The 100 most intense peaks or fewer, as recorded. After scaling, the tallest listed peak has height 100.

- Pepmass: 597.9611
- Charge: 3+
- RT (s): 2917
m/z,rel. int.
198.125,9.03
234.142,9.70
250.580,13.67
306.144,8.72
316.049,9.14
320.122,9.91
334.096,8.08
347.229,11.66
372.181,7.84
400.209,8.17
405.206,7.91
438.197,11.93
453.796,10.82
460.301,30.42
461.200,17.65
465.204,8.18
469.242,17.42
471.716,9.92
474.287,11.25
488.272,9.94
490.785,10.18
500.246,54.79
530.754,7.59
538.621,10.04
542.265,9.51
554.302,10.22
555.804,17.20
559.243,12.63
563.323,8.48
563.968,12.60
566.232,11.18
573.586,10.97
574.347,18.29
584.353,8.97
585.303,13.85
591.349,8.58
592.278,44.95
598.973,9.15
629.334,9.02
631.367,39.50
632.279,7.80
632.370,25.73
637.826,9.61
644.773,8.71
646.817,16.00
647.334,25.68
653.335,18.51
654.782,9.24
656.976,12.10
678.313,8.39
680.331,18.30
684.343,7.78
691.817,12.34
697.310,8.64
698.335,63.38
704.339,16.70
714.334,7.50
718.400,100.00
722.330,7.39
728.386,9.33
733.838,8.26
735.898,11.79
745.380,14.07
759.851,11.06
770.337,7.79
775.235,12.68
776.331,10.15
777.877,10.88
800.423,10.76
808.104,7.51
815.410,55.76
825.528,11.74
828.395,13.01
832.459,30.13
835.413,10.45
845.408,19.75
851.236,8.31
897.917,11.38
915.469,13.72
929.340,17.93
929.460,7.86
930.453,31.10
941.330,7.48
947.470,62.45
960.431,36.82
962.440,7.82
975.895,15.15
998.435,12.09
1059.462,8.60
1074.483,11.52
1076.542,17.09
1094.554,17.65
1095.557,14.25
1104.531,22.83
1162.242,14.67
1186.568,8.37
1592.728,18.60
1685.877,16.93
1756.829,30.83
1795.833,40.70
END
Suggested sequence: KQDQPTFDNSGNILSK, 0.99
PTMs: none | Intensity explained: 49% | Bond coverage: 11 of 15 | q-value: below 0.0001 | Source protein: Nesprin-2 (SYNE2, Q8WXH0) | Residues: 677-692 | Measured neutral mass: 1790.861 Da | Residues the ladder does not order: K1-D3, P5-T6, S15-K16
Fragment annotation: 234.142 [y2] | 347.229 [y3] | 372.181 [b3] | 460.301 [y4] | 461.200 [PTFD internal] | 471.716 [b8-H2O(2+)] | 500.246 [b4] | 574.347 [y5] | 592.278 [precursor-NH3(3+)] | 631.367 [y6] | 632.370 [y6 iso1] | 637.826 [y12-H2O(2+)] | 646.817 [y12(2+)] | 680.331 [b6-H2O] | 698.335 [b6] | 714.334 [b13-H2O(2+)] | 718.400 [y7] | 759.851 [y14-NH3(2+)] | 815.410 [y8-NH3] | 828.395 [b7-NH3] | 832.459 [y8] | 845.408 [b7] | 929.460 [y9-H2O] | 930.453 [y9-NH3] | 947.470 [y9] | 960.431 [b8] | 1074.483 [b9] | 1076.542 [y10-H2O] | 1094.554 [y10] | 1095.557 [y10 iso1]

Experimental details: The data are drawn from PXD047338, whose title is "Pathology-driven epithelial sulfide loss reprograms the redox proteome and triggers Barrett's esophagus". Sample from Homo sapiens. Recorded for this sample: material: esophageal biopsy. Protease used: trypsin. Data were collected on timsTOF Pro 2.